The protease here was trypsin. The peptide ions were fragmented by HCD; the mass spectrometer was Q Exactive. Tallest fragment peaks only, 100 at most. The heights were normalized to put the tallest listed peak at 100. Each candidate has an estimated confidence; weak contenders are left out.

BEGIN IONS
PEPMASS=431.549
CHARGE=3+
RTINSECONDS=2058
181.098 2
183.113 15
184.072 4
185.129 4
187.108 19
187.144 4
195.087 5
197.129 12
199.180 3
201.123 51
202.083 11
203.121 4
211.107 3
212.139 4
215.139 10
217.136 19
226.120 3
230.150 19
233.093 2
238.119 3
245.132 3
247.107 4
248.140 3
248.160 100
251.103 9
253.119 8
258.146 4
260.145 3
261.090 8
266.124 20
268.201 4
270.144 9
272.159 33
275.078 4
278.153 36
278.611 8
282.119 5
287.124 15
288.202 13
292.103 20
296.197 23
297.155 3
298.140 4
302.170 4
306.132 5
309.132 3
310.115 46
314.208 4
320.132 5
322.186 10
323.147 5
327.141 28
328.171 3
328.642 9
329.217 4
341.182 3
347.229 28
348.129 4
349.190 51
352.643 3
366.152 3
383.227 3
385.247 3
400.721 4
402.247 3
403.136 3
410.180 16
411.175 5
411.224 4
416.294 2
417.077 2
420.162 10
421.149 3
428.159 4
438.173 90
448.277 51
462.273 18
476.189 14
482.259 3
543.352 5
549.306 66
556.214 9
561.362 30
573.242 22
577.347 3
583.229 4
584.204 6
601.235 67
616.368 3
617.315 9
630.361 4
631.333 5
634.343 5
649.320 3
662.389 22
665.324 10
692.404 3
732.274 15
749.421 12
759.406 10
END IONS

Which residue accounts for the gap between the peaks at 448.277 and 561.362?
The difference is 113.085, which corresponds to leucine or isoleucine (L/I), residue mass 113.084.

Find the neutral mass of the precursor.
1291.625 Da, i.e. (m/z − 1.00728) × 3.

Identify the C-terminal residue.
That is lysine (K).

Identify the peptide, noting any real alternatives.
DGHQYMLTVTK
Confidence in the match: confident

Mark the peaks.
230.150	y2-H2O
248.160	y2
282.119	a3
292.103	b3-H2O
296.197	int LTV-H2O
302.170	int TVT
310.115	b3
314.208	int LTV
323.147	int GHQ
329.217	y3-H2O
347.229	y3
410.180	a4
420.162	b4-H2O
421.149	b4-NH3
438.173	b4
448.277	y4
543.352	y5-H2O
561.362	y5
573.242	a5
583.229	b5-H2O
584.204	b5-NH3
601.235	b5
692.404	y6
732.274	b6
Likely also present: NSLSIAMK (2+), giving b2 202.083, y2 278.153, y3 349.190, y4 462.273, y5 549.306, y6 662.389, y7 749.421